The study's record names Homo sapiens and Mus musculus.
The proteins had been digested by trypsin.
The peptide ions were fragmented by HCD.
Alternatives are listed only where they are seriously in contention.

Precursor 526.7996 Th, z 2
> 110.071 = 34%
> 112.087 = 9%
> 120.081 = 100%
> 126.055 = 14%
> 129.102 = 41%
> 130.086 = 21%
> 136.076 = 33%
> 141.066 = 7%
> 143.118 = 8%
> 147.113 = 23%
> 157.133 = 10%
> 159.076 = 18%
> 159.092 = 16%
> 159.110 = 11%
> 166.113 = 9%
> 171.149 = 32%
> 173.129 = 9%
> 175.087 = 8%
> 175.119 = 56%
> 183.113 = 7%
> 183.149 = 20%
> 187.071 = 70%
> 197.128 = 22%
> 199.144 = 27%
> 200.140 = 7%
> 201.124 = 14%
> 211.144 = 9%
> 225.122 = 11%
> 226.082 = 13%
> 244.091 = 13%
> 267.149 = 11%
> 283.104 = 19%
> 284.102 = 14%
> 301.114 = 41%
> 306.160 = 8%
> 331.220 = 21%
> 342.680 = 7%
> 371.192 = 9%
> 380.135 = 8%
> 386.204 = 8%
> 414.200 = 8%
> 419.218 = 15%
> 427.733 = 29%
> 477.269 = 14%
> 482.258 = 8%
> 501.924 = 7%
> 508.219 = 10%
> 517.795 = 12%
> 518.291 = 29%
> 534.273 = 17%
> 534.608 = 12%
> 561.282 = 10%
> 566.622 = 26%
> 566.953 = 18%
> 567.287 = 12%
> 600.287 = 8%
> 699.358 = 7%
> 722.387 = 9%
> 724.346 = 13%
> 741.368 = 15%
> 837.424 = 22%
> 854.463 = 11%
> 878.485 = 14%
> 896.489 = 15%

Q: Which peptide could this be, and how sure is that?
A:
* VVLGHSERR	99%

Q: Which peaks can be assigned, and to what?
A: y1 +R 175.119 | y2 +R 331.220 | y5²⁺ +HSE 342.680 | y6 +G 741.368 | y6²⁺ 371.192 | y7 +L 854.463 | y7²⁺ 427.733 | y8²⁺ +V 477.269 | b2 +VV 199.144 | b7 722.387 | b8 +R 878.485 | y6-NH3 724.346 | y7-NH3 837.424 | y7-NH3²⁺ 419.218 | a2 171.149 | p-H2O²⁺ 517.795 | p-NH3²⁺ 518.291 | imm. H 110.071 | imm. R-NH3 112.087

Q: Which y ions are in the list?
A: y1, y2, y5, y6, y7 and y8.

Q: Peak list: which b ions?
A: b2, b7 and b8.

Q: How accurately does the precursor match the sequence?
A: By calculation the m/z is 526.8016, which means an error of -3.8 ppm.